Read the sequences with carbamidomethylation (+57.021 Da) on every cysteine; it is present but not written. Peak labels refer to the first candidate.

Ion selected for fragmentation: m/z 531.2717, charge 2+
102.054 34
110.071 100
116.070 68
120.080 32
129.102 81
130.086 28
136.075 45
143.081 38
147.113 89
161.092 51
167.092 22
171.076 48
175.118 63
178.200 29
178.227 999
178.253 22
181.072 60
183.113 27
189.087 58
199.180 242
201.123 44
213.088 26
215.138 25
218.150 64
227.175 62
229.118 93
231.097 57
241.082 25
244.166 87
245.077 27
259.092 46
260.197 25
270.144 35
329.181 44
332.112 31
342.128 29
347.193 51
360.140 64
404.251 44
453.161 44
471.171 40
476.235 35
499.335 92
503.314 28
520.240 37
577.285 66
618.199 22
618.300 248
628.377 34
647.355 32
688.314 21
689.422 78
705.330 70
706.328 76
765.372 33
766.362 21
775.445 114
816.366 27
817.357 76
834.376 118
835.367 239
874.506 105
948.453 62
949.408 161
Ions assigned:
y1: 147.113
y2: 218.150
y3: 347.193
y4: 476.235
y5: 577.285
y6: 706.328
y7: 835.367
y8: 948.453
b2: 227.175
y1-H2O: 129.102
y1-NH3: 130.086
y2-NH3: 201.123
y3-H2O: 329.181
y6-H2O: 688.314
y7-H2O: 817.357
a2: 199.180
int(EET-H2O): 342.128
int(EET): 360.140
imm(E): 102.054
Best match: LLEETEEAK
Match confidence: secure, 99%
Other possibilities: none
Modified residues: none | Formula: C45H76N10O19 | Theoretical neutral mass: 1060.5288 Da | Precursor mass error: +0.0 ppm | Bond coverage: 8 of 8 | Precursor neutral mass: 1060.529 Da | Cleavage: one end was not made by the enzyme

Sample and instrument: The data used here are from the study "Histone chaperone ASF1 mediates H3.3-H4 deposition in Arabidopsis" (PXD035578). Source organism: Arabidopsis thaliana. Experimental condition: strain: Col-0; method: IP-MS, 140 min gradient, Orbitrap. Digested with trypsin. MS/MS fragmentation: HCD.